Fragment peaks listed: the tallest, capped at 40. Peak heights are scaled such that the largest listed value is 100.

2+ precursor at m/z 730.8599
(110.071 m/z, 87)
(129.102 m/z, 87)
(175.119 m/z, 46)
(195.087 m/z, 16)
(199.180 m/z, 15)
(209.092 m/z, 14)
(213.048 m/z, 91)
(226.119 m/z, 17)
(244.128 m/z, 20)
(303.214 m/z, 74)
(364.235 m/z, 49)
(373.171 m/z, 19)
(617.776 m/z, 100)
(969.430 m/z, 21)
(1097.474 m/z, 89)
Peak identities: 175.119 (y1), 303.214 (y2), 969.430 (y8), 617.776 (y11 2+), 364.235 (b3), 199.180 (a2), 195.087 (int(HG)), 244.128 (int(DK)), 110.071 (immonium H)
Best candidate: IIHGAGYSEDDKR [highly likely]
PTMs: none; Chemical formula: C62H97N19O22; Explained intensity: 57%; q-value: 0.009; Measured neutral mass: 1459.705 Da; Order taken from the database: G4-A5, G6-D11

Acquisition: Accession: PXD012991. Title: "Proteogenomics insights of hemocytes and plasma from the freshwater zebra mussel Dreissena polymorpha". The biological source of the sample is Dreissena polymorpha. Protease for the digest: trypsin. Run on Q Exactive.